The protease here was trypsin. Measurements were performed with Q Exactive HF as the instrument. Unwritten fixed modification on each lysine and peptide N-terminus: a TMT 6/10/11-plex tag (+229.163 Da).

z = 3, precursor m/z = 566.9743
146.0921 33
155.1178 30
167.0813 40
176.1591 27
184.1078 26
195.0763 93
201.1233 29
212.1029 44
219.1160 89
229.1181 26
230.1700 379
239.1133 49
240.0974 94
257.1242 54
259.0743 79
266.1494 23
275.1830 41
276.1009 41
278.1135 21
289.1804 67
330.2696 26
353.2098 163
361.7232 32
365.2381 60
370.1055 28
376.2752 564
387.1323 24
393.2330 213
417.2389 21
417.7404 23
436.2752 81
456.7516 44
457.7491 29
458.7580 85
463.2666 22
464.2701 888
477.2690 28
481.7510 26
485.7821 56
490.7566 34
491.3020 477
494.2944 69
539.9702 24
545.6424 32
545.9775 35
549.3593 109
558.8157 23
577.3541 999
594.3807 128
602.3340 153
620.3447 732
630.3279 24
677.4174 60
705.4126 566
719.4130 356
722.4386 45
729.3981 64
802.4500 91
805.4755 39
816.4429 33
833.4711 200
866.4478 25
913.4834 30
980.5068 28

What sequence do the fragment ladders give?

The precursor sits at m/z 566.9743 with charge 3+, so the neutral mass is 1697.901 Da.

y ions: C-terminus first, starting mass water plus a proton (19.018):
y1 376.2752: +357.2574 = K(+229.16)
y2 491.3020: +115.0268 = D
y3 620.3447: +129.0427 = E
y4 719.4130: +99.0683 = V
y5 866.4478: +147.0348 = M(+15.99)
Last y ion to MH+: 832.46 = a gap that this step does not resolve

From a start of one proton (1.007), the b ions read from the N-terminal end:
b1 393.2330: +392.2257 = Y with the terminal +229.16
b2 464.2701: +71.0371 = A
b3 577.3541: +113.0840 = L/I
b4 705.4126: +128.0585 = Q
b5 833.4711: +128.0585 = Q
b6 980.5068: +147.0357 = M(+15.99)

It matches YAIQQM[Oxidation]VEDK, which is 1697.906 Da by calculation. The masses do not tell L from I, so that choice is not read from the ladders.

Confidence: 0.99
Ions assigned:
201.1233  int VE-CO
229.1181  int VE
230.1700  cleaved tag
257.1242  int QQ
276.1009  int QM[Oxidation]
365.2381  a1
376.2752  y1
393.2330  b1
436.2752  a2
464.2701  b2
491.3020  y2
545.6424  prec-CH4SO+++
545.9775  prec-CH4SO+++ 13C
549.3593  a3
577.3541  b3
602.3340  y3-H2O
620.3447  y3
677.4174  a4
705.4126  b4
719.4130  y4
802.4500  y5-CH4SO
805.4755  a5
816.4429  b5-NH3
833.4711  b5
866.4478  y5
980.5068  b6